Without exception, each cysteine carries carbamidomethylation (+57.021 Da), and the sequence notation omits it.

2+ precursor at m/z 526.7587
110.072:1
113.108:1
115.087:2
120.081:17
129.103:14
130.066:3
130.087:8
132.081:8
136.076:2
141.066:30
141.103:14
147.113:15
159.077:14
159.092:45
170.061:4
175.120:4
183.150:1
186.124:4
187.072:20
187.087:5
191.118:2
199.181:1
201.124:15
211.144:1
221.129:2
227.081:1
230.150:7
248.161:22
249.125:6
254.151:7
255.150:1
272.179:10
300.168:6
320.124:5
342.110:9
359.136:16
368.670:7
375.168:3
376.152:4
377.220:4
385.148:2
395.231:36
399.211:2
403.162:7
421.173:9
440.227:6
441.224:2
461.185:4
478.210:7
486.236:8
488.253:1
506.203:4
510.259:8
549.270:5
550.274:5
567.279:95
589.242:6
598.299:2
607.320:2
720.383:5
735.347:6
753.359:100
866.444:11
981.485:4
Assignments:
* 147.11 = y1
* 248.16 = y2
* 395.23 = y3
* 510.26 = y4
* 567.28 = y5
* 753.36 = y6
* 866.44 = y7
* 187.07 = b2
* 486.24 = b4
* 129.10 = y1-18
* 130.09 = y1-17
* 230.15 = y2-18
* 377.22 = y3-18
* 549.27 = y5-18
* 735.35 = y6-18
* 368.67 = y6-17^2+
* 159.08 = a2
* 221.13 = internal-FT-28
* 249.13 = internal-FT
* 320.12 = internal-GDF
* 359.14 = internal-WGD
* 421.17 = internal-GDFT
* 506.20 = internal-WGDF
* 120.08 = immonium F
* 159.09 = immonium W
Rank 1: ADIWGDFTK - confident, 99%
Modified residues: none; Bond coverage: 7 of 8; Source protein: Adaptin ear-binding coat-associated protein 2 (NECAP2, Q9NVZ3); Protein positions: 237-245

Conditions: The sample comes from Homo sapiens. For these spectra the fragmentation method was HCD.